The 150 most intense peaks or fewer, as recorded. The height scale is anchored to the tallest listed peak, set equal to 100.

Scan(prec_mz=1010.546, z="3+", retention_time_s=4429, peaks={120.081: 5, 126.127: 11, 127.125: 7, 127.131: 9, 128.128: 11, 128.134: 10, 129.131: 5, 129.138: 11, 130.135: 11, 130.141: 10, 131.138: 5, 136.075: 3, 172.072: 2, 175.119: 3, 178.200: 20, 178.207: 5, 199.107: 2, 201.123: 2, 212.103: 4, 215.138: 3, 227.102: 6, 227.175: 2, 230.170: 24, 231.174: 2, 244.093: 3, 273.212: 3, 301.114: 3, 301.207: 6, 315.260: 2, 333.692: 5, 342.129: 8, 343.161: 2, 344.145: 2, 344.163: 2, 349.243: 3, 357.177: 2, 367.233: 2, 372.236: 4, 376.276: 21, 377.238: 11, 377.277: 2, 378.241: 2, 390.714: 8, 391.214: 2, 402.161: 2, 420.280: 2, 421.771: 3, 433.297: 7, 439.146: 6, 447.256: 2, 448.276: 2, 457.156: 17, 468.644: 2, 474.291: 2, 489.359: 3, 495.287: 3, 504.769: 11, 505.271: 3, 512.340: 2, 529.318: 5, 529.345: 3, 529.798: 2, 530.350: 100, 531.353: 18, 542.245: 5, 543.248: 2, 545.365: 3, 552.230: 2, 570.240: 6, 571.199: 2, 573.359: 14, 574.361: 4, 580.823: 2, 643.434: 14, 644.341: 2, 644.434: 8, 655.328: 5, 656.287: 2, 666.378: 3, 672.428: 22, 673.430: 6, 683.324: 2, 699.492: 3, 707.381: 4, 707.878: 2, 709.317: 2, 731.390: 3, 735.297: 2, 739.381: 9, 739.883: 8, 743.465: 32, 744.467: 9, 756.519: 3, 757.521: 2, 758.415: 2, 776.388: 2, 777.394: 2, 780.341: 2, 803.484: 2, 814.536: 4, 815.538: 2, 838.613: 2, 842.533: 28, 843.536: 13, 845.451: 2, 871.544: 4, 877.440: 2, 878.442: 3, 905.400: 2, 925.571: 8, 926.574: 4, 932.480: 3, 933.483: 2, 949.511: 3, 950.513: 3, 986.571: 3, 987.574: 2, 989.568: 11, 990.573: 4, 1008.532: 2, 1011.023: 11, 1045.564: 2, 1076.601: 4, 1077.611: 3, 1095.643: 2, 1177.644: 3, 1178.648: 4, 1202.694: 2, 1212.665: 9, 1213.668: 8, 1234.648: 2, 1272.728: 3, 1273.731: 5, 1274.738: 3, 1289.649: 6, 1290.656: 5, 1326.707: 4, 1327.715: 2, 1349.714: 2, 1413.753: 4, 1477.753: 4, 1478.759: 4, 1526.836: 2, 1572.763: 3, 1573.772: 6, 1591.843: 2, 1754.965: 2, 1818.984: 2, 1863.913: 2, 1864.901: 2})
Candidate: [+229.1629]-FPVVAVM[+15.9949]STGNELLNPEDDLLPGK[+229.1629] - 99%
Modifications: a TMT 6/10/11-plex tag on the N-terminus, oxidation on M7 and a TMT 6/10/11-plex tag on K24
Chemical formula: C130[13C]8H223N29[15N]2O42S
Calculated monoisotopic mass: 3028.6197 Da
Share of listed intensity explained: 69%
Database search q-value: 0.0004
Protein match: Gephyrin (Gphn, Q8BUV3)
Position in protein: 531-554
Organism: Mus musculus
Residues whose order the peaks leave open: G10-E12, P16-E17
Peak assignments: 120.081 [imm F] | 126.127 [reporter ion] | 127.125 [reporter ion] | 127.131 [reporter ion] | 128.128 [reporter ion] | 128.134 [reporter ion] | 129.131 [reporter ion] | 129.138 [reporter ion] | 130.135 [reporter ion] | 130.141 [reporter ion] | 131.138 [reporter ion] | 172.072 [internal GN] | 199.107 [internal PE-CO] | 212.103 [internal NP] | 227.102 [internal PE] | 227.175 [internal LL] | 230.170 [whole tag] | 231.174 [whole tag isotope] | 244.093 [internal NE] | 301.114 [internal GNE] | 342.129 [internal PED] | 344.145 [internal DDL] | 349.243 [a1] | 357.177 [internal NEL] | 367.233 [internal PVVA] | 376.276 [y1] | 377.238 [b1] | 377.277 [y1 isotope] | 378.241 [b1 isotope] | 402.161 [internal TGNE] | 433.297 [y2] | 457.156 [internal PEDD] | 474.291 [b2] | 512.340 [y3-H2O] | 530.350 [y3] | 531.353 [y3 isotope] | 545.365 [a3] | 570.240 [internal PEDDL] | 573.359 [b3] | 574.361 [b3 isotope] | 643.434 [y4] | 644.434 [a4] | 672.428 [b4] | 673.430 [b4 isotope] | 683.324 [internal PEDDLL] | 743.465 [b5] | 744.467 [b5 isotope] | 756.519 [y5] | 757.521 [y5 isotope] | 814.536 [a6] | 815.538 [a6 isotope] | 842.533 [b6] | 843.536 [b6 isotope] | 871.544 [y6] | 925.571 [b7-CH4SO] | 926.574 [b7-CH4SO isotope] | 986.571 [y7] | 987.574 [y7 isotope] | 989.568 [b7] | 990.573 [b7 isotope] | 1076.601 [b8] | 1077.611 [b8 isotope] | 1177.644 [b9] | 1178.648 [b9 isotope] | 1212.665 [y9] | 1213.668 [y9 isotope] | 1326.707 [y10] | 1327.715 [y10 isotope] | 1413.753 [b12-CH4SO] | 1477.753 [b12] | 1478.759 [b12 isotope] | 1526.836 [b13-CH4SO]

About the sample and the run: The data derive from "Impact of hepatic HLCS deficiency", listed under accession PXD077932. The sample was taken from Mus musculus. The peptides result from digestion with trypsin. For these measurements the instrument was Orbitrap Fusion Lumos and fragmentation was done by HCD.